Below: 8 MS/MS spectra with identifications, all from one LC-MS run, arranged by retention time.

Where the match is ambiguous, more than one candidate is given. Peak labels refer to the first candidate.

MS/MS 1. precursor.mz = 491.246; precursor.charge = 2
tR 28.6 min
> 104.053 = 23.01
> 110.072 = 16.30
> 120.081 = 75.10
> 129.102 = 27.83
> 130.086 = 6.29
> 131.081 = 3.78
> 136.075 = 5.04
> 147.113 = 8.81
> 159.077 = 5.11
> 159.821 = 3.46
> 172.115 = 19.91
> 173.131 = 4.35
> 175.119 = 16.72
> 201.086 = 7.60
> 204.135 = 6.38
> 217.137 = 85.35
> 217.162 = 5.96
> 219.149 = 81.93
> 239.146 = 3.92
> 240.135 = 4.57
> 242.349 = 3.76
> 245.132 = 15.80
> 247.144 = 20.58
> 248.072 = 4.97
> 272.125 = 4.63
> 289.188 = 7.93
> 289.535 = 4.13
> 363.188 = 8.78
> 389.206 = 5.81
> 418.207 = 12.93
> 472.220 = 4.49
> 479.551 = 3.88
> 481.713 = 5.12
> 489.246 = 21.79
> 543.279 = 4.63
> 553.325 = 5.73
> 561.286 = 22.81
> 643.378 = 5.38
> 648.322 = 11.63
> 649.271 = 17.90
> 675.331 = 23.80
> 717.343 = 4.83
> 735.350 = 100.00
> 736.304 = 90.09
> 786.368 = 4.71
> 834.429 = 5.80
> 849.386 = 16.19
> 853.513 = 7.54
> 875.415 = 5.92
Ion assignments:
mz,ion
735.35,y7
219.15,a2
120.08,immonium F
129.10,y1-H2O
561.29,y5
247.14,b2
648.32,y6
147.11,y1
363.19,y3
130.09,y1-NH3
834.43,y8
717.34,y7-H2O
272.13,internal-SSP
543.28,y5-H2O
Ranked matches:
  FVSSPTSEK (prob. 99%)

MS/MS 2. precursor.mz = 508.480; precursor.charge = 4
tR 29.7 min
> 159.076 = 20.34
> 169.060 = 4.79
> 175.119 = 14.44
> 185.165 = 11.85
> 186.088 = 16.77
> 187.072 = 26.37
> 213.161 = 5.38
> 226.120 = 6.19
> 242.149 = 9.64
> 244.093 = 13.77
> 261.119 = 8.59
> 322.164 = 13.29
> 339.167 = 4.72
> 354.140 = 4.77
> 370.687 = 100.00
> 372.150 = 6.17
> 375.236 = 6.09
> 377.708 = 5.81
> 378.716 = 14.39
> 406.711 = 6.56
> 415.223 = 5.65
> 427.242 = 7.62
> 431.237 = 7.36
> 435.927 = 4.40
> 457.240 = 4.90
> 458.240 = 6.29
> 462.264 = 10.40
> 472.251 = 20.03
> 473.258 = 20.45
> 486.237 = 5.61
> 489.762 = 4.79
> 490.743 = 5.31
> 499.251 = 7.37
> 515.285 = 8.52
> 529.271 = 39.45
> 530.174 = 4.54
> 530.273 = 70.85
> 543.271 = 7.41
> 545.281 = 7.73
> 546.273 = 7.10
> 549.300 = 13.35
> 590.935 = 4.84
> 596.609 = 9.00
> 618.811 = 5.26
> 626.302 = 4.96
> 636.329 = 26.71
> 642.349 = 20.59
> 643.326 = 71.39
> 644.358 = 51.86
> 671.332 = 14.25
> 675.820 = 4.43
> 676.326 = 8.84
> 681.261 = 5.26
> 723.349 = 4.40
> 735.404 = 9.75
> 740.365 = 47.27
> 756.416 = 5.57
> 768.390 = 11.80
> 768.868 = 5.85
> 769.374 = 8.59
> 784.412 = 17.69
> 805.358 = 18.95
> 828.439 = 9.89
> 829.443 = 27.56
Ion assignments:
mz,ion
636.33,y6
175.12,y1
244.09,b2
549.30,y5
462.26,y4
735.40,y7
596.61,y16³⁺
769.37,y14²⁺+i
545.28,y10-H2O²⁺
375.24,y3
768.87,y14²⁺
681.26,b6
618.81,y11²⁺
489.76,y9²⁺
675.82,y12²⁺
Ranked matches:
  DQNHGENEEDKVSSSSLR (prob. 90%)

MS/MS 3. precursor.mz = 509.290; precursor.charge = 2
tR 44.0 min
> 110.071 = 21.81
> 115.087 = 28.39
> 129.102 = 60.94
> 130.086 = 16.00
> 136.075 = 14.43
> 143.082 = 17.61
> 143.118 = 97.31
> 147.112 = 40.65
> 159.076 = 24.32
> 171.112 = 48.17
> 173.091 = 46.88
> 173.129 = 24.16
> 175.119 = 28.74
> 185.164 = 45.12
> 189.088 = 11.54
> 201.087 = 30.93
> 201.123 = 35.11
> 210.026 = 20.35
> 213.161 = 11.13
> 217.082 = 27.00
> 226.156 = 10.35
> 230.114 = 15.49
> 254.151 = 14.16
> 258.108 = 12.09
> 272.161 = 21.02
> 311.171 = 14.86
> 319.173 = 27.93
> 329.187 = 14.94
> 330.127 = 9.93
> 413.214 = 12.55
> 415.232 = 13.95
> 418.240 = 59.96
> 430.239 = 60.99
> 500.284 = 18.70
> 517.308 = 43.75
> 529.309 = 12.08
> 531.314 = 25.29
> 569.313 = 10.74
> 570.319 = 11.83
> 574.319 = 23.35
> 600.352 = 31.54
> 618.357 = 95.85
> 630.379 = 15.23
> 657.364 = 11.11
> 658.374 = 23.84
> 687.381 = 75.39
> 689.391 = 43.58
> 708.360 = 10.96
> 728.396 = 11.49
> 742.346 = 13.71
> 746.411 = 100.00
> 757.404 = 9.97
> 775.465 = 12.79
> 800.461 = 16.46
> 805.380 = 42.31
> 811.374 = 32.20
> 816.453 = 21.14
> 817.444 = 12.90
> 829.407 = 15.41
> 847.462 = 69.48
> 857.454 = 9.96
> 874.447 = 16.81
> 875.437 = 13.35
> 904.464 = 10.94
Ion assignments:
mz,ion
746.41,y8
143.12,a2
618.36,y6
847.46,y9
418.24,y4
171.11,b2
173.09,internal-AT
517.31,y5
689.39,y7
201.12,internal-TV
600.35,y6-H2O
175.12,y1
319.17,y3
159.08,internal-TG
173.13,internal-TV-CO
272.16,b3
500.28,p-H2O²⁺
230.11,internal-TGA
329.19,b4
311.17,b4-H2O
254.15,b3-H2O
415.23,y9-H2O²⁺
728.40,y8-H2O
Ranked matches:
  GLTGATVVSGR (prob. 90%)
Further peaks fit a co-eluting peptide: TDLSAVPASR, 2+, precursor 508.77. Ions: b2 217.08, y4 430.24, y5 529.31, y7 687.38, y8 800.46

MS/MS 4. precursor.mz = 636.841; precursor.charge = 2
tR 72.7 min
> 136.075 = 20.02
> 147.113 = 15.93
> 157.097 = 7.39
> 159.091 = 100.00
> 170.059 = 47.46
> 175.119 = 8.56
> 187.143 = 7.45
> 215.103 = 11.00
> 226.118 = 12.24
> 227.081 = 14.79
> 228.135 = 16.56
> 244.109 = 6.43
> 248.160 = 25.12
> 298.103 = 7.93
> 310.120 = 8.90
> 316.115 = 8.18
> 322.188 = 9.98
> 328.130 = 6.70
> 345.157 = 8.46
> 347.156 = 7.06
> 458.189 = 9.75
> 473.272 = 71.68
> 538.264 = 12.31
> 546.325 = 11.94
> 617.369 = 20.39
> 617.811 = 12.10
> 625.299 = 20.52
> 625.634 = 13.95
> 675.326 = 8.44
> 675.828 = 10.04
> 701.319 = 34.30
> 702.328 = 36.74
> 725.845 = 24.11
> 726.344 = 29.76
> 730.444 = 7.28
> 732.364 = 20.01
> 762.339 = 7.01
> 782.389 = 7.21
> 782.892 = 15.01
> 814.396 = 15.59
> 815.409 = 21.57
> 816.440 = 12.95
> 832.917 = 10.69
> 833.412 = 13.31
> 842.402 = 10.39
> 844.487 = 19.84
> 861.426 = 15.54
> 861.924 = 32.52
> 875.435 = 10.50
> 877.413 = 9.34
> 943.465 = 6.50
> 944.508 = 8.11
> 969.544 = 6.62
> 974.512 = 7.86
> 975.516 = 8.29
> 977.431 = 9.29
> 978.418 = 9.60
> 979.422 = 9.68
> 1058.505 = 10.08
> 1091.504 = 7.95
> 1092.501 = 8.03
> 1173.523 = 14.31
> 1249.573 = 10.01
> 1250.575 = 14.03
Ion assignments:
mz,ion
617.37,y7
844.49,y9
147.11,y1
546.33,y6
316.12,b3
298.10,b3-H2O
730.44,y8
Ranked matches:
  EADINLAGATGLK (prob. 90%)
Further peaks fit a co-eluting peptide: WGTLTDC[Carbamidomethyl]VVMRDPQTK, 3+, precursor 636.31. Ions: b2 244.11, y2 248.16, b3 345.16, y4 473.27, y7 875.44, y8 974.51

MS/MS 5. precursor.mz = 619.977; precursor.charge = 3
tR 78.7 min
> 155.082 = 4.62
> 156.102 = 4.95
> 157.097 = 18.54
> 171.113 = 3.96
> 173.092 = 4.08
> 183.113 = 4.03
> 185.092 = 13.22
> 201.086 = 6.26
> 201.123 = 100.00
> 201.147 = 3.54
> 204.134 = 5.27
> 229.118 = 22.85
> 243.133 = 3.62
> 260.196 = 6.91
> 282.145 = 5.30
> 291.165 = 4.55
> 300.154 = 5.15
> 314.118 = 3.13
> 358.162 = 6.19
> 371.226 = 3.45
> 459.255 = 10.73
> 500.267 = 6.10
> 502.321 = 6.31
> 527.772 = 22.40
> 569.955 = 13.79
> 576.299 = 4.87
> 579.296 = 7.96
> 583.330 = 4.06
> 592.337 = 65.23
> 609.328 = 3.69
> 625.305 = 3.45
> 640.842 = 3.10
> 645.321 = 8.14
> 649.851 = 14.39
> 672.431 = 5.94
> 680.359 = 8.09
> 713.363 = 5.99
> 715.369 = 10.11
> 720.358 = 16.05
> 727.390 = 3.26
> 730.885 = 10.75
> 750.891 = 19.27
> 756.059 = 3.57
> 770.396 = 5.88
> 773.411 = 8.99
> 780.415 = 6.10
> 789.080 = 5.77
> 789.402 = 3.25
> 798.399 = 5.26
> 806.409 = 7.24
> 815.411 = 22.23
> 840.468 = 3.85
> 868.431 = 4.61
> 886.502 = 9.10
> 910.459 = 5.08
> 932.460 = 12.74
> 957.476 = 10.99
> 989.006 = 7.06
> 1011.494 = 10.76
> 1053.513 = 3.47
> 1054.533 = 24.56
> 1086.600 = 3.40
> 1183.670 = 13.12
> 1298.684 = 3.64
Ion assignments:
mz,ion
201.12,a2
592.34,y12²⁺
229.12,b2
815.41,y16²⁺
750.89,y15²⁺
649.85,y13²⁺
1183.67,y12
459.26,y5
715.37,y14²⁺
886.50,y9
773.41,y8
645.32,y7
806.41,y16-H2O²⁺
201.09,internal-EA
358.16,b3
204.13,y2
291.17,y3
173.09,y4-NH3²⁺
583.33,y12-H2O²⁺
1298.68,y13
243.13,internal-IE
1086.60,y11
640.84,y13-H2O²⁺
Ranked matches:
  DIEAMDPSILKGEPASGK (prob. 99%)
Further peaks fit a co-eluting peptide: SPPPFPGEPWK, 2+, precursor 619.81. Ions: b2 185.09, b3 282.15, y6 713.36, y8 957.48, y9 1054.53

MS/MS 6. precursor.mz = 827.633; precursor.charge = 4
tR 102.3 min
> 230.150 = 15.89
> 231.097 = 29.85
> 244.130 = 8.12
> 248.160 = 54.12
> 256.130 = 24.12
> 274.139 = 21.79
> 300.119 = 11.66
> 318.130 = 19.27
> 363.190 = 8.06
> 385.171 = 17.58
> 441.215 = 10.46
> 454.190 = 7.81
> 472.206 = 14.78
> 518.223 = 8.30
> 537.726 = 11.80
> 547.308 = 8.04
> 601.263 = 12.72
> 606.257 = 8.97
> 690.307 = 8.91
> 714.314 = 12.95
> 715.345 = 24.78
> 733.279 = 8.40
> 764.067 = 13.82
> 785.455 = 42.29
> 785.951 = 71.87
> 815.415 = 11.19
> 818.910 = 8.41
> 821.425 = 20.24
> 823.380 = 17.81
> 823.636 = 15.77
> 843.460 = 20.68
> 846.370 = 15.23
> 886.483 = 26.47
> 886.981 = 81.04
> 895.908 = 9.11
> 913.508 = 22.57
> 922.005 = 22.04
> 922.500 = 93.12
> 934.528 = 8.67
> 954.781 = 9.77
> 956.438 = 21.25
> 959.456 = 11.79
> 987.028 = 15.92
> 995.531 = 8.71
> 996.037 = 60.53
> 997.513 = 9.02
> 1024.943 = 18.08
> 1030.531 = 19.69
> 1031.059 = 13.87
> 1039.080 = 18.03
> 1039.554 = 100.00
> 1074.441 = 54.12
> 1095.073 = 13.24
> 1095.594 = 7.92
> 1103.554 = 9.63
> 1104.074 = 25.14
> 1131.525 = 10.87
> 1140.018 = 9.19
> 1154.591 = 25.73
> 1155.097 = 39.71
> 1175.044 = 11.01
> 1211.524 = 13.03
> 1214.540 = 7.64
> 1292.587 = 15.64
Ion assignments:
mz,ion
1074.44,y8
956.44,b25³⁺
1024.94,y16²⁺
823.38,p-NH3⁴⁺
823.64,p-NH3⁴⁺+i
846.37,b8
1211.52,y9
537.73,y8²⁺
959.46,b9
1175.04,y19²⁺
1131.53,b11
441.22,y3
954.78,y24³⁺
895.91,y14²⁺
606.26,y9²⁺
733.28,b7
Ranked matches:
  MADKDGDLIATKEEFTAFLHPEEYDYMK (prob. 90%)

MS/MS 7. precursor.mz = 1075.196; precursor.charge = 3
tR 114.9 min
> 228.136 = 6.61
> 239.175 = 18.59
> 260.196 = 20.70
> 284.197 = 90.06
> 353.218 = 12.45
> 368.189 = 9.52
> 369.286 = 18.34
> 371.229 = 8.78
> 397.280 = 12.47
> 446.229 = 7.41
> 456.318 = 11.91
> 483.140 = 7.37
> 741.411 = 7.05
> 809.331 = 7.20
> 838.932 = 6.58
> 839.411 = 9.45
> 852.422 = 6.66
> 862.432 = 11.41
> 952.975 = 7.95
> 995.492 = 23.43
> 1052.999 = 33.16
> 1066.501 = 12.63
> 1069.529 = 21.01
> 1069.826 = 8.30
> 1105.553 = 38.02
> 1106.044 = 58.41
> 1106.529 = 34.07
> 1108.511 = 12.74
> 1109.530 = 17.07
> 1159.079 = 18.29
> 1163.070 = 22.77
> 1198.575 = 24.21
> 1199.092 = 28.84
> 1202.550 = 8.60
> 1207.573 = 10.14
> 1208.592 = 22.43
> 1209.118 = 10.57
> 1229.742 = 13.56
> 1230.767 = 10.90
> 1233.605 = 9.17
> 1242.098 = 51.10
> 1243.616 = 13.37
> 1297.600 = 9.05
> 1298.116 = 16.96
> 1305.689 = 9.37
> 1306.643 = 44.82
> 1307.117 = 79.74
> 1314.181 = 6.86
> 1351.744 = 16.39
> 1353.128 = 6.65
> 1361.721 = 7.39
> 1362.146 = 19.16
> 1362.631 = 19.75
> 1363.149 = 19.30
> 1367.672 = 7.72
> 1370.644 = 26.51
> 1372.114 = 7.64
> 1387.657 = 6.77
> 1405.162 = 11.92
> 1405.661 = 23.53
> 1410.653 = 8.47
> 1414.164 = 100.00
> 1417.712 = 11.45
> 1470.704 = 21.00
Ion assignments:
mz,ion
1414.16,y25²⁺
284.20,b3
1242.10,y22²⁺
1105.55,y19²⁺
1370.64,y24²⁺
1198.58,y21²⁺
1405.66,y25-NH3²⁺
995.49,y17²⁺
1163.07,y20²⁺
1069.53,p-NH3³⁺
1470.70,y26²⁺
260.20,y2
1362.15,y24-NH3²⁺
369.29,a4
1298.12,y23-NH3²⁺
1108.51,y9
397.28,b4
1405.16,y25-H2O²⁺
1417.71,y12
862.43,y7
1207.57,y10
839.41,b16²⁺
1297.60,y23-H2O²⁺
371.23,internal-GLLS
741.41,b7
Ranked matches:
  LGLLSQESADGYSSLREPIVMDEEMNVLK (prob. 99%)

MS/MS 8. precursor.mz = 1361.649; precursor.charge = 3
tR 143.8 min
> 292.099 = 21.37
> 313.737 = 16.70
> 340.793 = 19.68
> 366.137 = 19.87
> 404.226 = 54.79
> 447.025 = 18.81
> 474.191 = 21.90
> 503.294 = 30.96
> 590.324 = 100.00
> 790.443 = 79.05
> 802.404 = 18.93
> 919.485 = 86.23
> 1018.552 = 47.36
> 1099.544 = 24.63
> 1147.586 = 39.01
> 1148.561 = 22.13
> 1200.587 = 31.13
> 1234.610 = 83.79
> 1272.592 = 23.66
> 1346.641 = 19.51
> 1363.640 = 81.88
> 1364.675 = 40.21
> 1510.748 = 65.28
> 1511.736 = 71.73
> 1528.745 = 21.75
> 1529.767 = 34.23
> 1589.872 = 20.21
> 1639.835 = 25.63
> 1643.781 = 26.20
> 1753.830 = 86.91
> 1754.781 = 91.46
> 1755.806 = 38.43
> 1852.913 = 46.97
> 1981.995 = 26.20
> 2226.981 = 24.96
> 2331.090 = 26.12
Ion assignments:
mz,ion
590.32,y5
1753.83,y15
919.49,y8
1234.61,y11
790.44,y7
1511.74,b13-NH3
1510.75,y13
404.23,y3
1018.55,y9
1852.91,y16
1147.59,y10
1200.59,b10
503.29,y4
1643.78,b14
1099.54,b9
1528.75,b13
1346.64,y12-NH3
Ranked matches:
  EKEEVGQWLTNTIDTLNMQVDQFESEVESLSVQTR (prob. 90%)

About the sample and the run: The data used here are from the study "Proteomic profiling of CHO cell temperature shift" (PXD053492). The sample is from Cricetulus griseus. Sample details: strain: CHO-K1 (monoclonal antibody producing); material: cells; medium: SFM-II; treatment: 37 °C (no shift). The digesting enzyme was trypsin. Fragmentation was carried out by HCD, with Orbitrap Eclipse as the instrument.